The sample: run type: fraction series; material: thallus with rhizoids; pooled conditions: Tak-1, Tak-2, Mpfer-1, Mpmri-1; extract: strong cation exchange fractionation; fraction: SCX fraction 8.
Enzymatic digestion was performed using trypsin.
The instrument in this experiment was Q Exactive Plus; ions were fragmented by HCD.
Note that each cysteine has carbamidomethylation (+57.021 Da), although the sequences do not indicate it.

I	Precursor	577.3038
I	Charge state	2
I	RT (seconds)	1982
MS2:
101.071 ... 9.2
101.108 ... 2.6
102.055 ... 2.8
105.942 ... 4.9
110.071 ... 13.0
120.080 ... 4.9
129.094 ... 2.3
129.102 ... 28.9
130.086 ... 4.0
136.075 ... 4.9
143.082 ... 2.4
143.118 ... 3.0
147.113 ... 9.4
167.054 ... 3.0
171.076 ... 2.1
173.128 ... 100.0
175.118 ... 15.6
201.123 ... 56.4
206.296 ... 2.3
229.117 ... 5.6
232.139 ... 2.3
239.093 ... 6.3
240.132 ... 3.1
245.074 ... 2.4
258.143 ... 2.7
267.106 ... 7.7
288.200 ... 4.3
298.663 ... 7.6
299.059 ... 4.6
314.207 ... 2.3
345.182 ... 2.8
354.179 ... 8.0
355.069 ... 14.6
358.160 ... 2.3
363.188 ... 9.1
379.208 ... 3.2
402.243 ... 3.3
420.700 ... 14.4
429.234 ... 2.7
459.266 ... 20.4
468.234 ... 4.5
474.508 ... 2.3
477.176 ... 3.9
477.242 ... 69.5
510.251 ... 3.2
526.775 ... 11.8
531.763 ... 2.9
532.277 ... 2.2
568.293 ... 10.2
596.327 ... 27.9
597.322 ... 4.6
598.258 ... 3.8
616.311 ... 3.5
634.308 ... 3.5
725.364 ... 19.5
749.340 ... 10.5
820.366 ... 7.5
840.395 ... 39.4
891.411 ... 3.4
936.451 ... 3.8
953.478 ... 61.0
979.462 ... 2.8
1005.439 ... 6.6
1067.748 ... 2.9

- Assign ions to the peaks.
  y1 = 175.118; y2 = 288.200; y3 = 402.243; y4 = 459.266; y5 = 596.327; y5^2 = 298.663; y6 = 725.364; y6^2 = 363.188; y7 = 840.395; y7^2 = 420.700; y8 = 953.478; y8^2 = 477.242; y9^2 = 526.775; b2 = 201.123; b3 = 314.207; b4 = 429.234; y6-H2O^2 = 354.179; y8-NH3 = 936.451; y8-H2O^2 = 468.234; a2 = 173.128; precursor-H2O^2 = 568.293; internal LD = 229.117; internal EH = 267.106; internal LDE = 358.160; imm. E = 102.055; imm. H = 110.071

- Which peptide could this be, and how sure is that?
    TVLDEHGNIR - 99%

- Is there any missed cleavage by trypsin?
  None were missed.

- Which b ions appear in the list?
  b2, b3 and b4.